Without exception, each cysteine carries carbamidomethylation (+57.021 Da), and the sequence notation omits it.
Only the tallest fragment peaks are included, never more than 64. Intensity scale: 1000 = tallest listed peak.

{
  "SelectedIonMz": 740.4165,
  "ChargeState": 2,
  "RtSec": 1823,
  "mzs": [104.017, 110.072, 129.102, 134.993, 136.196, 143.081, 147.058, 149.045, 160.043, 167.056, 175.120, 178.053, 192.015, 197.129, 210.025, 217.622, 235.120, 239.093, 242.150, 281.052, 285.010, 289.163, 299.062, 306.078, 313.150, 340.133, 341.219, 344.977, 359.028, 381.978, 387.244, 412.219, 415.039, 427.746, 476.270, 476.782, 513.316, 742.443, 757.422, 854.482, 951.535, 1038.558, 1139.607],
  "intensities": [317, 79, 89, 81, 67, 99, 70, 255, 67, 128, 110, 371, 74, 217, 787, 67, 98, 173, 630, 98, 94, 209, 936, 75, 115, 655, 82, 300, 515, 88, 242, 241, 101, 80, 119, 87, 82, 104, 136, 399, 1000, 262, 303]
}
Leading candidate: AAVVTSPPPTTAPHK[Label:13C(6)], 0.99
Calculated monoisotopic mass: 1478.8189 Da
Explained intensity: 34%
Backbone bonds with an ion: 8 of 14
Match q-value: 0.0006
Protein: Alpha-adducin (Add1, Q9QYC0)
Precursor neutral mass: 1478.818 Da
Residues the ladder does not order: P9-A12, P13-K15
Fragment matches: {"110.072": "imm. H", "143.081": "b2", "242.150": "b3", "341.219": "b4", "387.244": "y3", "427.746": "y8²⁺", "476.270": "y9²⁺", "757.422": "y7", "854.482": "y8", "951.535": "y9", "1038.558": "y10", "1139.607": "y11"}

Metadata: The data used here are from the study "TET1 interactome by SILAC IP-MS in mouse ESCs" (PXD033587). Sample organism: Mus musculus. Sample details: material: embryonic stem cells; silac mix: Tet1 FLAG IP (light) vs empty vector IP (heavy). Digestion enzyme: trypsin. Acquisition: HCD on LTQ Orbitrap Velos.